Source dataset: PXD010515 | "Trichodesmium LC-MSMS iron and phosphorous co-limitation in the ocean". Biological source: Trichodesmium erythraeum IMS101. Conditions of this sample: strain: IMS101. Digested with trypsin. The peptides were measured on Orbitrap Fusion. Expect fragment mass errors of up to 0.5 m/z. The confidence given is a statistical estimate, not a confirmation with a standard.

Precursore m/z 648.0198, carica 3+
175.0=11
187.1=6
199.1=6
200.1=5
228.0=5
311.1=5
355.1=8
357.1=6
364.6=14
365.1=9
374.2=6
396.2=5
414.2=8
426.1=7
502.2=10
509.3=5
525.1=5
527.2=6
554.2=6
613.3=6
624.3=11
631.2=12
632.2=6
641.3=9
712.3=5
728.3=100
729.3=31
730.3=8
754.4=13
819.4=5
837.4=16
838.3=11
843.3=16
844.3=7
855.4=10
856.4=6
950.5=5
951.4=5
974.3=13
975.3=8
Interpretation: KSVVLNLTIMDPEQAQR
Reliability: 99%
Mods: none | Molecular formula: C83H144N24O27S | Calculated mass: 1941.0353 Da | Precursor mass error: +1.1 ppm | Matched intensity: 80% | Bond coverage: 12 of 16 | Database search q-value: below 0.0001 | Protein match: Cell division protein SepF (sepF, Q10V94) | Residues: 125-141 | Residues the ladder does not order: K1-V4, A15-Q16
Annotation:
mz,ion
175.0,y_1+
374.2,y_3+
502.2,y_4+
631.2,y_5+
728.3,y_6+
364.6,y_6++
843.3,y_7+
974.3,y_8+
414.2,b_4+
527.2,b_5+
641.3,b_6+
754.4,b_7+
855.4,b_8+
357.1,y_3-NH3+
199.1,b_2-NH3+
396.2,b_4-H2O+
509.3,b_5-H2O+
624.3,b_6-NH3+
837.4,b_8-H2O+
950.5,b_9-H2O+
632.2,y_5+ isotope
729.3,y_6+ isotope
838.3,b_8-H2O+ isotope
844.3,y_7+ isotope
856.4,b_8+ isotope
975.3,y_8+ isotope